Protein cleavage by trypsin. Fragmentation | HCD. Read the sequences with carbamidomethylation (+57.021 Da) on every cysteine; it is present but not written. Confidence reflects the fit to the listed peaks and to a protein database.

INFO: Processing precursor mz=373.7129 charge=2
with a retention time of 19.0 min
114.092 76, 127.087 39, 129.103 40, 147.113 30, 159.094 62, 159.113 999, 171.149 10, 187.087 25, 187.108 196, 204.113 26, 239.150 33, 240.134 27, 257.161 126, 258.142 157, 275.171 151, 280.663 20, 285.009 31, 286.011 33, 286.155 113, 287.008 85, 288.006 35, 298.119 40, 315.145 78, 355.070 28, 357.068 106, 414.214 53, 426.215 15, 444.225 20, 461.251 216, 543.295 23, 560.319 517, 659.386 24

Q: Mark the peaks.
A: 159.11: a2+; 560.32: y4+; 461.25: y3+; 187.11: b2+; 258.14: y2-NH3+; 275.17: y2+; 257.16: y2-H2O+; 286.16: int VW; 315.15: int WQ; 159.09: W immonium; 414.21: int VWQ; 129.10: y1-H2O+; 147.11: y1+; 659.39: y5+; 543.30: y4-NH3+; 280.66: y4++; 444.23: y3-NH3+

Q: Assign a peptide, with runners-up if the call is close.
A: SVVWQK - firm

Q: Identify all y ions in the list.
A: y1, y2, y3, y4 and y5.

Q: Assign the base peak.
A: The peak at m/z 159.113 is a2+: the first 2 residues (SV), charge 1+, minus CO.